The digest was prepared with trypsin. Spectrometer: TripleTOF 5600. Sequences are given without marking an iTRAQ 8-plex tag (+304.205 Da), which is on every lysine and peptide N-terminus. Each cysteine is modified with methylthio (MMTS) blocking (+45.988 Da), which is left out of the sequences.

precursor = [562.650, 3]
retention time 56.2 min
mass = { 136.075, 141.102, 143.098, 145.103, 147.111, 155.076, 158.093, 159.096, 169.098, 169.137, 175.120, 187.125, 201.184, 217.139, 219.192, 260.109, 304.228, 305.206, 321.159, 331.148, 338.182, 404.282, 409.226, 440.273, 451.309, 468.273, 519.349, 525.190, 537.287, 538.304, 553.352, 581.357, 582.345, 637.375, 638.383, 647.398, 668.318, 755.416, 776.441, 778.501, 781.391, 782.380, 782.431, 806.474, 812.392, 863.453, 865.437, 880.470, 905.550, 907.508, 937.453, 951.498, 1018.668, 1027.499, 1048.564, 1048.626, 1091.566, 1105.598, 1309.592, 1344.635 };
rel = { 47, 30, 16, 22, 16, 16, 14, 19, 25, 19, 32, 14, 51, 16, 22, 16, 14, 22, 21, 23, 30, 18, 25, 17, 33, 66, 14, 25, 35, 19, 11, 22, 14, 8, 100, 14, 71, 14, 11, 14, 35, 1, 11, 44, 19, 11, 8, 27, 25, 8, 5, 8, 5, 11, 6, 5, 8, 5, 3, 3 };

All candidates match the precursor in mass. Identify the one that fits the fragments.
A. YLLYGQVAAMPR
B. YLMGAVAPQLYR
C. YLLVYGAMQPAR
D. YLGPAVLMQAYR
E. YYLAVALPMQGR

Candidate D, YLGPAVLMQAYR.

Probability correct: 99%
Peak identities:
immonium Y	136.08
internal PA-CO	141.10
y1-NH3	158.09
internal PA	169.10
y1	175.12
internal MQ	260.11
y2-NH3	321.16
y2	338.18
y3	409.23
a1	440.27
b1	468.27
y4	537.29
b2	581.36
b3	638.38
y5	668.32
y6	781.39
b5	806.47
y7-NH3	863.45
y7	880.47
b6	905.55
y8	951.50
y9	1048.56
y10	1105.60